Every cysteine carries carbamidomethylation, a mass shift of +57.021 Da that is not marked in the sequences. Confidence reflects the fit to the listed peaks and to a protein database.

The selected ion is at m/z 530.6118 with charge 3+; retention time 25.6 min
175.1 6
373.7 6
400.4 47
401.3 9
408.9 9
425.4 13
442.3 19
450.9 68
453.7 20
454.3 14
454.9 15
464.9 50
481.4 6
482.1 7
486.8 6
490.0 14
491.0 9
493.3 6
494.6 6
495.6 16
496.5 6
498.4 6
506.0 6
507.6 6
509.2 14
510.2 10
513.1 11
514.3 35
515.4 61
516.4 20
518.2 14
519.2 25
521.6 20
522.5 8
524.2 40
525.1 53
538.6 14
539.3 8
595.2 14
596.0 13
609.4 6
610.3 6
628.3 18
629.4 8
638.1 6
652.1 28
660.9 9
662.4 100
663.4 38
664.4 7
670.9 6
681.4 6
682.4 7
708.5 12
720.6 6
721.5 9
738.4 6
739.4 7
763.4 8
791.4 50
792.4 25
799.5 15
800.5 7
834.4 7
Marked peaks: {"y1 +R": 175.1, "y4 +NLL": 515.4, "y5 +F": 662.4, "y6 +H": 799.5, "y6++": 400.4, "y10++": 660.9, "b4": 514.3, "b5 +N": 628.3, "b6 +Y": 791.4, "b7++ +H": 464.9, "b9++ +FN": 595.2, "b11++ +LL": 708.5, "y4-NH3": 498.4, "b5-H2O": 610.3, "b8++ or y8++": 538.6, "b10++ or y10-H2O++": 652.1, "y4 isotope": 516.4, "b5 isotope": 629.4, "y5 isotope": 663.4, "b6 isotope": 792.4, "y6 isotope": 800.5}
Putative peptide: LREDNYHFNLLR, very high, 99%
Mods: none | Molecular formula: C71H108N22O20 | Precursor error: +1.6 ppm | Matched intensity: 51% | Measured neutral mass: 1588.814 Da | Residues whose order the peaks leave open: L1-R2, E3-D4

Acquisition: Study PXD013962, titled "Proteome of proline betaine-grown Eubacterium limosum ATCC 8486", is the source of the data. The material is from Eubacterium limosum. Sample conditions: strain: ATCC 8486; material: cells; medium: defined medium with 50 mM proline betaine; treatment: growth substrate proline betaine. Proteins were cut into peptides with trypsin. Instrument | Orbitrap Fusion. Fragment tolerance: 0.5 m/z.